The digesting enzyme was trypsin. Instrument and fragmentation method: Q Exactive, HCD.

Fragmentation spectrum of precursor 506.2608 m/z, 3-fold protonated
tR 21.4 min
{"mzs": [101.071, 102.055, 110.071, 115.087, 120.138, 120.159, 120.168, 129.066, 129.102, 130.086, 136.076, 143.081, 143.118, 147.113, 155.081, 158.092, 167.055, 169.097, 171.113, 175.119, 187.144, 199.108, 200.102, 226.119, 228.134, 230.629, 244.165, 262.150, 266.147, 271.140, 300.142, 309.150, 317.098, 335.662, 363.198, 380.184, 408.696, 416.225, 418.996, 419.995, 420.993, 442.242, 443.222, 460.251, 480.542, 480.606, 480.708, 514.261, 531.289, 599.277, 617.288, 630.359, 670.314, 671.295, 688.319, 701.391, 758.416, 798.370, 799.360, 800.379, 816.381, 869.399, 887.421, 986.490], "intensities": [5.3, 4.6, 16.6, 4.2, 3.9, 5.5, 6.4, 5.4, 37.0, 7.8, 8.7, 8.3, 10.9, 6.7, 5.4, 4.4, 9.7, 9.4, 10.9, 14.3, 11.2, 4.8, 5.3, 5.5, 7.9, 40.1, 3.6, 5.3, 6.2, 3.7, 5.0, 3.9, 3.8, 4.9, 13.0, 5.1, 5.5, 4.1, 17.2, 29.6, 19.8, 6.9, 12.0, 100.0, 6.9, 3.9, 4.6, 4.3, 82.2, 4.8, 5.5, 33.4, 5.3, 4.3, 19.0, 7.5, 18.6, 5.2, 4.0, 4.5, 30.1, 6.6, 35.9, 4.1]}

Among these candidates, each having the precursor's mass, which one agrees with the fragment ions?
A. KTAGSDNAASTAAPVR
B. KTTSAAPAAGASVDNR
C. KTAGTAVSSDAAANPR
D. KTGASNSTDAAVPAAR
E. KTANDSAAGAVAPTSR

The peptide is KTANDSAAGAVAPTSR (E). The number of matched b and y ions is 4 for A, 1 for B, 1 for C, 1 for D and 18 for E.

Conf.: 99%
Assigned peaks: 101.071 is int. AG-CO; 115.087 is int. AA-CO; 129.066 is int. AG; 143.081 is int. AA; 143.118 is int. AV-CO; 158.092 is y1-NH3; 169.097 is int. AP; 171.113 is int. AV; 175.119 is y1; 199.108 is int. PT; 200.102 is int. AAG; 228.134 is int. GAV; 230.629 is y4(2+); 262.150 is y2; 266.147 is y5(2+); 271.140 is int. AAGA; 300.142 is b6-H2O(2+); 309.150 is b6(2+); 335.662 is b7-H2O(2+); 363.198 is y3; 380.184 is b8(2+); 408.696 is b9(2+); 442.242 is y4-H2O; 443.222 is y4-NH3; 460.251 is y4; 514.261 is y5-NH3; 531.289 is y5; 599.277 is b6-H2O; 617.288 is b6; 630.359 is y6; 670.314 is b7-H2O; 671.295 is b7-NH3; 688.319 is b7; 701.391 is y7; 758.416 is y8; 798.370 is b9-H2O; 799.360 is b9-NH3; 816.381 is b9; 887.421 is b10; 986.490 is b11